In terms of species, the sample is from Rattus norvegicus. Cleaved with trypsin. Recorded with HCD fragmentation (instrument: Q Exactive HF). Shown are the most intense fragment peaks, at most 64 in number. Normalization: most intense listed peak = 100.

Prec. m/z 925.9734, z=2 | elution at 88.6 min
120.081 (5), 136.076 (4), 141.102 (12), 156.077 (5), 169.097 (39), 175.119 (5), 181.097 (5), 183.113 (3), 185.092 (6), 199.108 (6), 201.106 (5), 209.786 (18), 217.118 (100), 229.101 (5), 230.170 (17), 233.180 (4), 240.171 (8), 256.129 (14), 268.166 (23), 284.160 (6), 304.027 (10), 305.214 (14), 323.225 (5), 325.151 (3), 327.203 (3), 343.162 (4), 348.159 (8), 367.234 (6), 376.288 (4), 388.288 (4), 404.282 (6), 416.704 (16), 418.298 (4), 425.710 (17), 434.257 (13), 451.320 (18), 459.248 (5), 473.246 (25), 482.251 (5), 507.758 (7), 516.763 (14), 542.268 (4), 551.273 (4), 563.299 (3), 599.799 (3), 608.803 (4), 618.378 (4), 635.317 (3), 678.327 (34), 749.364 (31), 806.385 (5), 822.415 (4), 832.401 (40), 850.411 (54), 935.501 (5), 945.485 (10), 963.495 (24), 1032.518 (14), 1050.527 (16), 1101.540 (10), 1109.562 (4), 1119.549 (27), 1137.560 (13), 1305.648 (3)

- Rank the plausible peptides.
  [+304.2071]-EEDATLSSPAVVMPT (secure)

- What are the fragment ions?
  * 217.118 = y2
* 850.411 = b5
* 832.401 = b5-H2O
* 169.097 = int. PA
* 678.327 = b3
* 749.364 = b4
* 1119.549 = b8-H2O
* 963.495 = b6
* 268.166 = int. PAV
* 1050.527 = b7
* 305.214 = whole tag
* 256.129 = int. SPA
* 1032.518 = b7-H2O
* 1137.560 = b8
* 434.257 = b1
* 141.102 = int. PA-CO
* 945.485 = b6-H2O
* 348.159 = y3
* 199.108 = y2-H2O
* 185.092 = int. SP
* 367.234 = int. PAVV
* 935.501 = a6
* 201.106 = int. MP-CO
* 229.101 = int. MP
* 343.162 = int. SSPA
* 822.415 = a5
* 1109.562 = a8
* 1305.648 = b10
* 563.299 = b2

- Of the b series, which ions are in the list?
  b1, b2, b3, b4, b5, b6, b7, b8 and b10.

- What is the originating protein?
  Methylmalonate-semialdehyde/malonate-semialdehyde dehydrogenase [acylating], mitochondrial (Aldh6a1, Q02253), residues 518 to 532.

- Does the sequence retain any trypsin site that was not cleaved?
  It has none.